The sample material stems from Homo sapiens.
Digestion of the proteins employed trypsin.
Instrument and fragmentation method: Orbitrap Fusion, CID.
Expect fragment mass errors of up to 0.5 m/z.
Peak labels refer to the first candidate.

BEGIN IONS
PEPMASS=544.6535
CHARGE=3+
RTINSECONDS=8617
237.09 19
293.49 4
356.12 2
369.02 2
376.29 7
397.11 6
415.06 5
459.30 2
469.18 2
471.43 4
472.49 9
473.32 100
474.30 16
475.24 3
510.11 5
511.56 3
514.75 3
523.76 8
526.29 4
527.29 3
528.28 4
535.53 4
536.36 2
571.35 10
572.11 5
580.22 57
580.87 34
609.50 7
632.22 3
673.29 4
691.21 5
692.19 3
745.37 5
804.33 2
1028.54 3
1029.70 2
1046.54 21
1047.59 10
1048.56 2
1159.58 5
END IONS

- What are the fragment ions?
  376.29 = y1 +K[TMT6plex], 473.32 = y2 +P, 237.09 = y2^2, 471.43 = y6^2, 609.50 = y8^2 +LY, 528.28 = b5, 691.21 = b6 +Y, 804.33 = b7 +L, 1046.54 = b9 +LE, 523.76 = b9^2, 1159.58 = b10 +I, 580.22 = b10^2, 397.11 = b4-H2O, 673.29 = b6-H2O, 1028.54 = b9-H2O, 514.75 = b9-H2O^2, 571.35 = b10-H2O^2, 474.30 = y2 13C, 692.19 = b6 13C, 1029.70 = b9-H2O 13C, 1047.59 = b9 13C

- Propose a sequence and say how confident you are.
  EDAVLYLLEIPK[TMT6plex], 0.99

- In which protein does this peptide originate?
  Tight junction protein 2 (TJP2, Q9UDY2), residues 569 to 580.

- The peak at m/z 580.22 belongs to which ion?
  m/z 580.22 corresponds to b10^2, i.e. the first 10 residues (EDAVLYLLEI), charge 2+.

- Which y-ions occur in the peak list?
  y1, y2, y6 and y8.

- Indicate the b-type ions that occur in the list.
  b5, b6, b7, b9 and b10.